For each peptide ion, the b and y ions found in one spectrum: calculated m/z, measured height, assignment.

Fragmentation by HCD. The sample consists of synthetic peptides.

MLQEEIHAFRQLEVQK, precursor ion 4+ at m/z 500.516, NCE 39
147.11 100 y1
245.13 30 b2
275.17 23 y2
373.19 6 b3
374.24 22 y3
419.24 21 y10+++
503.28 16 y4
524.30 11 y8++
559.82 42 y9++
616.37 14 y5
618.32 57 b15+++
628.35 67 y10++
684.89 16 y11++
692.35 5 b11++
744.43 5 y6
749.41 17 y12++
813.93 30 y13++
877.96 6 y14++
1047.59 19 y8
1118.63 27 y9
1255.69 15 y10

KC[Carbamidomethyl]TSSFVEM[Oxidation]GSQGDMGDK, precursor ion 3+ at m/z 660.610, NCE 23
147.11 8 y1
319.16 14 y3
405.69 15 b7++
450.20 7 y4
470.22 26 b8++
521.20 54 y10++
543.73 41 b9++
585.72 45 y11++
615.76 27 b11++
622.25 66 y6
679.79 16 b12++
711.31 74 b6
750.31 33 y7
810.38 79 b7
837.34 15 y8
894.36 100 y9
939.42 40 b8
1041.40 54 y10
1170.44 9 y11

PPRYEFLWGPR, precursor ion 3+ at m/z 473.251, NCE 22
175.12 2 y1
258.14 14 y4++
272.17 5 y2
314.68 7 y5++
322.16 12 b5++
329.19 41 y3
388.22 1 y6++
395.70 27 b6++
452.24 59 b7++
452.74 30 y7++
515.27 88 y4
545.28 17 b8++
573.79 4 b9++
612.32 2 y9++
628.36 12 y5
643.32 6 b5
660.85 100 y10++
775.42 3 y6
790.39 20 b6
903.47 19 b7
904.47 9 y7

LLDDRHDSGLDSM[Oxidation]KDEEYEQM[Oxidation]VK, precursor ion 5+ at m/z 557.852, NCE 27
147.11 12 y1
227.18 12 b2
246.18 9 y2
261.14 4 y4++
325.66 2 y5++
342.20 4 b3
375.70 2 b6++
393.22 21 y3
407.19 14 y6++
413.20 3 b11+++
433.21 10 b7++
476.73 8 b8++
505.24 27 b9++
521.28 74 y4
533.92 3 b14+++
561.78 19 b10++
572.26 16 b15+++
615.28 48 b16+++
619.29 52 b11++
650.32 67 y5
658.29 100 b17+++
662.81 15 b12++
712.64 21 b18+++
736.33 23 b13++
755.66 6 b19+++
800.38 10 b14++
813.38 16 y6
815.35 5 y20+++
857.89 6 b15++
922.41 6 b16++
986.93 19 b17++

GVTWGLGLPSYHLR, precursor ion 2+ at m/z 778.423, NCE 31
157.10 7 b2
175.12 7 y1
258.14 10 b3
288.20 4 y2
425.26 6 y3
444.22 1 b4
501.25 2 b5
528.30 2 y9++
556.81 1 y10++
588.33 3 y4
614.33 2 b6
649.85 3 y11++
671.35 2 b7
675.36 3 y5
691.37 1 b13++
700.38 1 y12++
772.41 100 y6
784.44 2 b8
885.49 16 y7
942.52 75 y8
1055.60 22 y9
1112.62 63 y10
1268.64 1 b12
1298.70 12 y11
1381.73 1 b13
1399.75 4 y12

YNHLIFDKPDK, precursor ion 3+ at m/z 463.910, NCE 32
147.11 84 y1
262.14 11 y2
359.19 100 y3
375.20 16 y6++
415.17 48 b3
452.22 16 b7++
487.29 32 y4
488.28 14 y8++
528.26 47 b4
556.81 33 y9++
602.31 37 y5
613.83 25 y10++
622.31 13 b10++
641.34 28 b5
749.38 53 y6
862.47 21 y7
975.55 12 y8